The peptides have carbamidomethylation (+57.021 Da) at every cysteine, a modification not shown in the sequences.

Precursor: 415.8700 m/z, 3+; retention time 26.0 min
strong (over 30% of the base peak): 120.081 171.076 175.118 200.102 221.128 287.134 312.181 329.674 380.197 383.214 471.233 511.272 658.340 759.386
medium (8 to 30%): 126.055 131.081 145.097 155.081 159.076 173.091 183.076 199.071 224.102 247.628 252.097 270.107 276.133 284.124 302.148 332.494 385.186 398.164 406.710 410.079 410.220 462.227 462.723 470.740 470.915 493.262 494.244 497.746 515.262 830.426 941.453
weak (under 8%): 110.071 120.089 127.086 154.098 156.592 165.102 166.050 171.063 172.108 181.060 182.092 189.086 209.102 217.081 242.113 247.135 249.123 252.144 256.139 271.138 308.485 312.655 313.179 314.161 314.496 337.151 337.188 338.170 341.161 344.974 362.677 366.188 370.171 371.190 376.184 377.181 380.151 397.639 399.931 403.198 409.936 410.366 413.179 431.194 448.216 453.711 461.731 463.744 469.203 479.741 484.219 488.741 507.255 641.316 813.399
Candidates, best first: {"ESAQATFQAHR": 0.99}
PTMs: none; Molecular formula: C52H80N18O18; Monoisotopic mass: 1244.5898 Da; Precursor error: -1.3 ppm; Matched intensity: 72%; Cleavages seen: 9 of 10; Protein's organism: Homo sapiens; Precursor neutral mass: 1244.588 Da; Order taken from the database: E1-S2
Labelled peaks: 175.118 [y1] | 156.592 [y2++] | 383.214 [y3] | 511.272 [y4] | 256.139 [y4++] | 658.340 [y5] | 329.674 [y5++] | 759.386 [y6] | 380.197 [y6++] | 830.426 [y7] | 479.741 [y8++] | 515.262 [y9++] | 217.081 [b2] | 366.188 [y3-NH3] | 493.262 [y4-H2O] | 494.244 [y4-NH3] | 247.628 [y4-NH3++] | 641.316 [y5-NH3] | 371.190 [y6-H2O++] | 813.399 [y7-NH3] | 406.710 [y7-H2O++] | 941.453 [y8-NH3] | 470.740 [y8-H2O++] | 471.233 [y8-NH3++] | 199.071 [b2-H2O] | 270.107 [b3-H2O] | 398.164 [b4-H2O] | 469.203 [b5-H2O] | 189.086 [a2] | 131.081 [internal SA-CO] | 145.097 [internal AT-CO] | 155.081 [internal AT-H2O] | 159.076 [internal SA] | 172.108 [internal AQ-CO] | 173.091 [internal AT] | 200.102 [internal AQ] | 209.102 [internal AH] | 221.128 [internal TF-CO] | 249.123 [internal TF] | 271.138 [internal AQA] | 276.133 [internal FQ] | 287.134 [internal SAQ] | 377.181 [internal TFQ] | 448.216 [internal QATF] | 110.071 [immonium H] | 120.081 [immonium F]

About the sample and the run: Sampled organism(s): Homo sapiens. Fragmentation mode: HCD.